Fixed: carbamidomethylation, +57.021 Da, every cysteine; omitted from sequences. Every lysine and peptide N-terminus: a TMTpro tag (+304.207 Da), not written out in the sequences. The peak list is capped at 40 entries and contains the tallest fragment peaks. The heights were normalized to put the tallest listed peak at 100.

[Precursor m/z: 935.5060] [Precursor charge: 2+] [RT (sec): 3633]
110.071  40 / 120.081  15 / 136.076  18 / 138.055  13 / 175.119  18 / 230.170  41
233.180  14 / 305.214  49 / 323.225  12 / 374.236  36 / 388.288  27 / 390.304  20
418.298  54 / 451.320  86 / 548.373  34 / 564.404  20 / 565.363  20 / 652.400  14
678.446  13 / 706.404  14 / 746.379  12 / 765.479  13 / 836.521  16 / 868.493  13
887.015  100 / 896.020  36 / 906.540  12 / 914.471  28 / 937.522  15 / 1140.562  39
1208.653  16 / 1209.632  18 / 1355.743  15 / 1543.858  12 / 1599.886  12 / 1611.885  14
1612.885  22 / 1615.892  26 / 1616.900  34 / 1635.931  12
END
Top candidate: LFSS(ph)QSASNLK
Estimated probability: 70%
Lower-ranked matches: LFSSQS(ph)ASNLK - 25%
Taxon: Homo sapiens
Peak labels for the leading candidate:
120.081  F immonium
305.214  tag ion
390.304  a1
418.298  b1
451.320  y1
564.404  y2
565.363  b2
652.400  b3
678.446  y3
765.479  y4
836.521  y5

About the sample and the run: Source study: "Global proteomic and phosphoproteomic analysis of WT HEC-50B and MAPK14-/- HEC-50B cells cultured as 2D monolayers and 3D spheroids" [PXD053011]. In terms of species, the sample is from Homo sapiens. CSK lysis, reduction/alkylation, LysC/trypsin digestion, TMTpro 16plex labelling, pooling, high pH reversed-phase fractionation, Fe-NTA phosphopeptide enrichment; nanoLC on Aurora C18, 100 min gradient, Orbitrap Exploris 480 turboTMTpro, HCD. The sample: strain: HEC-50B; material: cells; time: 12 days culture; extract: phosphopeptides (Fe-NTA enrichment); mixed conditions: wild type and MAPK14 knockout, 2D monolayer and 3D spheroid; fraction: 4. enzyme=trypsin. Data were collected with HCD fragmentation on Orbitrap Exploris 480.